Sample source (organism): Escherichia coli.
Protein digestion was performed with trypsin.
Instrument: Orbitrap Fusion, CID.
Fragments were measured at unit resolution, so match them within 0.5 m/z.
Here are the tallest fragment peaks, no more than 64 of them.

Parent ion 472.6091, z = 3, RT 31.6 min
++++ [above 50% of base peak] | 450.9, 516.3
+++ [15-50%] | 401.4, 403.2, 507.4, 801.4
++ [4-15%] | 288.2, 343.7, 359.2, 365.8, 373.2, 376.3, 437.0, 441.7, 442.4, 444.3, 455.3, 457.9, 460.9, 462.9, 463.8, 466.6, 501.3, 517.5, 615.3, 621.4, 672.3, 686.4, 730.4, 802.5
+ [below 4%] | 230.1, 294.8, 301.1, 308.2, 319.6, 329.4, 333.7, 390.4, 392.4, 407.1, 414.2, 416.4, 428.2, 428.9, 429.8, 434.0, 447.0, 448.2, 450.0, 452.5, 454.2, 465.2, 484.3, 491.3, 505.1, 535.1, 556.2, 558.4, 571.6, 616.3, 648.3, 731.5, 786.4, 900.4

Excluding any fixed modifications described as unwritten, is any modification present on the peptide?
Yes, a TMT 6/10/11-plex tag on the N-terminus.

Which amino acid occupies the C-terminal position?
R (arginine).

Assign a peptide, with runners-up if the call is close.
(+229.16)-GTLGQDVIDIR [almost certain, 99%]

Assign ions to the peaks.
{"288.2": "y2", "308.2": "y5++", "343.7": "b5++", "365.8": "y6++", "401.4": "b6++", "403.2": "y3", "429.8": "y7++", "450.9": "b7++", "466.6": "precursor-H2O+++", "501.3": "b3", "507.4": "b8++", "516.3": "y4", "558.4": "b4", "615.3": "y5", "616.3": "y5 13C", "686.4": "b5", "730.4": "y6", "731.5": "y6 13C", "801.4": "b6", "802.5": "b6 13C", "900.4": "b7"}